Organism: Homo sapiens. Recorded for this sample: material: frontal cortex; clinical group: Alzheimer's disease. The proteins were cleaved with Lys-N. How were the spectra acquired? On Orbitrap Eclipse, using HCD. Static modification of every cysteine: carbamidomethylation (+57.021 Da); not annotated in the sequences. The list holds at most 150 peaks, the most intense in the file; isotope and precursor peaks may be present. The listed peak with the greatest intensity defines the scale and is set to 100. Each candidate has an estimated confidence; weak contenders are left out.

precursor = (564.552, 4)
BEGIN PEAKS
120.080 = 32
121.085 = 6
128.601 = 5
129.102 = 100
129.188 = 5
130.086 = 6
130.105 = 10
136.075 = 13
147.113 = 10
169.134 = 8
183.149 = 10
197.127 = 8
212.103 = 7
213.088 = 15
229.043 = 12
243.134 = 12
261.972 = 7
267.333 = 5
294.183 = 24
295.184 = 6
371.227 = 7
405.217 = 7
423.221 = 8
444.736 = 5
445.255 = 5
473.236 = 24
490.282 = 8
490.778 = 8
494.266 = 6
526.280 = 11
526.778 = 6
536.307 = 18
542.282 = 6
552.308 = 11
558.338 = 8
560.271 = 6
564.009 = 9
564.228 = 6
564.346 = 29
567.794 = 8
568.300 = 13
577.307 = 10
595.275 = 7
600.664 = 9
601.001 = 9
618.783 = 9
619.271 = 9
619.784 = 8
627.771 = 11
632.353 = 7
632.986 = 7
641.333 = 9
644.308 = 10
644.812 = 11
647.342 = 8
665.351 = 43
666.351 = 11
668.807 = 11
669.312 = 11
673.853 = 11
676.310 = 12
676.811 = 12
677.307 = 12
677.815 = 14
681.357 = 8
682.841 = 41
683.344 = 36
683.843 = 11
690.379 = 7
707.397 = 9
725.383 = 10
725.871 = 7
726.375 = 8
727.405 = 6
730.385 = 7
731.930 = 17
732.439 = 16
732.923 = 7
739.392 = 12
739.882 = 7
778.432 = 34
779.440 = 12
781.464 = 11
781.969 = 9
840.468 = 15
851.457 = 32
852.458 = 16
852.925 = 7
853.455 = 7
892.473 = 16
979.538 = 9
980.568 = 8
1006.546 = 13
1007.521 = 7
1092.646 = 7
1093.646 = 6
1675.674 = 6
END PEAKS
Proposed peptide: KTQDPAKAPNTPDILEIEFK (99%)
Calculated mass: 2254.1845 Da
Bonds covered: 13 of 19
Taxon: Homo sapiens
Observed mass: 2254.179 Da
Identified fragments: F immonium at 120.080; F immonium 13C at 121.085; y1-18 at 129.102; y1-17 at 130.086; y1-18 13C at 130.105; y1 at 147.113; y2 at 294.183; y2 13C at 295.184; y3-18 at 405.217; y3 at 423.221; b4 at 473.236; b10^2+ at 526.280; b10^2+ 13C at 526.778; y4 at 536.307; y9^2+ at 552.308; b11-18^2+ at 567.794; b11-17^2+ at 568.300; b6 at 641.333; y5-18 at 647.342; y5 at 665.351; y5 13C at 666.351; b13-18^2+ at 673.853; b13^2+ at 682.841; b13^2+ 13C at 683.344; b13^2+ 13C2 at 683.843; b14-18^2+ at 730.385; b14^2+ at 739.392; y6 at 778.432; y6 13C at 779.440; b8 at 840.468; b16-18^2+ at 851.457; y8 at 1006.546